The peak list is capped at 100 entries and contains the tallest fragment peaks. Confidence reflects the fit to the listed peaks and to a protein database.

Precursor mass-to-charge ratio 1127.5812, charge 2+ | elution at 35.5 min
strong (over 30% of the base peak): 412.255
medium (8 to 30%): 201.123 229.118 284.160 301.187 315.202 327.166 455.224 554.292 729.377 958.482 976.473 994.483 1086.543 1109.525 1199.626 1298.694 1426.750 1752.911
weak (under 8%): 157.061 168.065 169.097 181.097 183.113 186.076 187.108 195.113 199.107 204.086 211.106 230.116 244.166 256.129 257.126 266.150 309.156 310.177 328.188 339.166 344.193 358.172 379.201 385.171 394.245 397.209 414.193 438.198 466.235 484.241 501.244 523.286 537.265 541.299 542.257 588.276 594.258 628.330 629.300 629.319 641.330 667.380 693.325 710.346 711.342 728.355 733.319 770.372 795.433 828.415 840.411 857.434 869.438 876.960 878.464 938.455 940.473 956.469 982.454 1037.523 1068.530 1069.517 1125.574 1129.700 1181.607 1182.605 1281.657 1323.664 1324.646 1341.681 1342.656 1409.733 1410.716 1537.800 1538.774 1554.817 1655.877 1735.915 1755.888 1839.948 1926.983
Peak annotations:
y3 +PAK: 315.202
y4 +P: 412.255
y5 +E: 541.299
y6 +S: 628.330
y7 +T: 729.377
y8 +Q: 857.434
y9 +T: 958.482
y10 +Q: 1086.543
y11 +L: 1199.626
y12 +V: 1298.694
y13 +Q: 1426.750
y14 +Q: 1554.817
y16 +PT: 1752.911
y16++: 876.960
y17 +S: 1839.948
y18 +S: 1926.983
b2 +EV: 229.118
b3 +V: 328.188
b8: 828.415
b9 +Q: 956.469
y4-H2O: 394.245
y5-H2O: 523.286
y8-NH3: 840.411
y9-H2O: 940.473
y10-H2O: 1068.530
y10-NH3: 1069.517
y11-H2O: 1181.607
y11-NH3: 1182.605
y12-NH3: 1281.657
y13-NH3: 1409.733
b2-H2O: 211.106
b3-H2O: 310.177
b4-H2O: 397.209
b5-H2O: 484.241
b9-H2O: 938.455
b10-H2O: 1037.523
a2: 201.123
PA internal: 169.097
PT-H2O internal: 181.097
VS internal: 187.108
PP internal: 195.113
PT internal: 199.107
TQ internal: 230.116
QQ internal: 257.126
PPA internal: 266.150
PTQ-H2O internal: 309.156
PTQ internal: 327.166
TQQ internal: 358.172
PTQQ internal: 455.224
PTQQV internal: 554.292
PTQQVL internal: 667.380
Match: EVVSSPTQQVLQTQTSEPPAK
Chance of being right: 99%
Mods: none
Elemental formula: C96H160N26O36
Calculated mass: 2253.1489 Da
Error: -0.4 ppm
Explained intensity: 68%
Cleavages seen: 16 of 20
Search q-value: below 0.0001
Order not shown by the fragments: E1-V2, P6-T7, P19-K21

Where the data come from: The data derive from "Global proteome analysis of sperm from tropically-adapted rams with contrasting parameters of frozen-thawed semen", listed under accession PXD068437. Source species: Ovis aries. Experimental condition: strain: hair sheep. Proteins were digested with trypsin. MS used: Q Exactive Plus.